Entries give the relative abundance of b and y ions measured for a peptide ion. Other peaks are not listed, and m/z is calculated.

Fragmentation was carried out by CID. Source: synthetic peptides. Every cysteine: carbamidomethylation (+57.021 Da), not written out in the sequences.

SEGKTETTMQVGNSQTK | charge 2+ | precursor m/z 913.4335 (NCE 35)
> m/z:376.219, rel_int:2.0, id:y_3
> m/z:402.198, rel_int:8.0, id:b_4
> m/z:463.251, rel_int:12.0, id:y_4
> m/z:503.246, rel_int:11.0, id:b_5
> m/z:577.294, rel_int:9.0, id:y_5
> m/z:596.779, rel_int:3.0, id:b_11(2+)
> m/z:597.793, rel_int:2.0, id:y_11(2+)
> m/z:632.289, rel_int:18.0, id:b_6
> m/z:634.315, rel_int:75.0, id:y_6
> m/z:662.314, rel_int:1.0, id:y_12(2+)
> m/z:725.828, rel_int:1.0, id:b_14(2+)
> m/z:733.336, rel_int:60.0, id:b_7
> m/z:776.885, rel_int:11.0, id:y_14(2+)
> m/z:789.857, rel_int:1.0, id:b_15(2+)
> m/z:805.396, rel_int:100.0, id:y_15(2+)
> m/z:834.384, rel_int:14.0, id:b_8
> m/z:840.381, rel_int:7.0, id:b_16(2+)
> m/z:861.442, rel_int:35.0, id:y_8
> m/z:869.917, rel_int:3.0, id:y_16(2+)
> m/z:965.424, rel_int:18.0, id:b_9
> m/z:992.483, rel_int:33.0, id:y_9
> m/z:1093.483, rel_int:65.0, id:b_10
> m/z:1192.551, rel_int:39.0, id:b_11
> m/z:1194.578, rel_int:56.0, id:y_11
> m/z:1249.573, rel_int:6.0, id:b_12
> m/z:1323.621, rel_int:30.0, id:y_12
> m/z:1363.616, rel_int:10.0, id:b_13
> m/z:1424.669, rel_int:50.0, id:y_13
> m/z:1450.648, rel_int:3.0, id:b_14
> m/z:1578.706, rel_int:5.0, id:b_15
> m/z:1679.754, rel_int:2.0, id:b_16

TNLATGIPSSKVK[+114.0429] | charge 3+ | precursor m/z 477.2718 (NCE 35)
> m/z:216.098, rel_int:7.0, id:b_2
> m/z:329.182, rel_int:4.0, id:b_3
> m/z:380.222, rel_int:100.0, id:y_6(2+)
> m/z:400.219, rel_int:2.0, id:b_4
> m/z:436.764, rel_int:1.0, id:y_7(2+)
> m/z:465.274, rel_int:18.0, id:y_8(2+)
> m/z:488.319, rel_int:1.0, id:y_3
> m/z:515.798, rel_int:9.0, id:y_9(2+)
> m/z:551.317, rel_int:12.0, id:y_10(2+)
> m/z:558.288, rel_int:12.0, id:b_6
> m/z:575.351, rel_int:3.0, id:y_4
> m/z:607.859, rel_int:26.0, id:y_11(2+)
> m/z:662.383, rel_int:4.0, id:y_5
> m/z:664.880, rel_int:1.0, id:y_12(2+)
> m/z:671.372, rel_int:15.0, id:b_7
> m/z:759.436, rel_int:18.0, id:y_6

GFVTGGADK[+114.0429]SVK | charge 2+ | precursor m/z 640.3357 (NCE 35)
> m/z:205.097, rel_int:14.0, id:b_2
> m/z:246.181, rel_int:2.0, id:y_2
> m/z:304.166, rel_int:16.0, id:b_3
> m/z:333.213, rel_int:12.0, id:y_3
> m/z:405.213, rel_int:23.0, id:b_4
> m/z:409.722, rel_int:3.0, id:y_7(2+)
> m/z:438.233, rel_int:7.0, id:y_8(2+)
> m/z:462.235, rel_int:8.0, id:b_5
> m/z:488.757, rel_int:70.0, id:y_9(2+)
> m/z:517.749, rel_int:1.0, id:b_10(2+)
> m/z:519.256, rel_int:3.0, id:b_6
> m/z:538.291, rel_int:71.0, id:y_10(2+)
> m/z:575.351, rel_int:23.0, id:y_4
> m/z:590.293, rel_int:8.0, id:b_7
> m/z:611.825, rel_int:7.0, id:y_11(2+)
> m/z:690.378, rel_int:23.0, id:y_5
> m/z:705.320, rel_int:9.0, id:b_8
> m/z:761.415, rel_int:14.0, id:y_6
> m/z:818.437, rel_int:45.0, id:y_7
> m/z:875.458, rel_int:100.0, id:y_8
> m/z:947.458, rel_int:9.0, id:b_9
> m/z:976.506, rel_int:93.0, id:y_9
> m/z:1034.490, rel_int:4.0, id:b_10
> m/z:1075.574, rel_int:8.0, id:y_10
> m/z:1133.559, rel_int:16.0, id:b_11

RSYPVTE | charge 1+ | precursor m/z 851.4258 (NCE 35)
> m/z:244.140, rel_int:2.0, id:b_2
> m/z:249.108, rel_int:9.0, id:y_2
> m/z:348.177, rel_int:8.0, id:y_3
> m/z:407.204, rel_int:46.0, id:b_3
> m/z:445.229, rel_int:63.0, id:y_4
> m/z:504.257, rel_int:10.0, id:b_4
> m/z:603.325, rel_int:28.0, id:b_5
> m/z:608.293, rel_int:37.0, id:y_5
> m/z:695.325, rel_int:4.0, id:y_6
> m/z:704.373, rel_int:100.0, id:b_6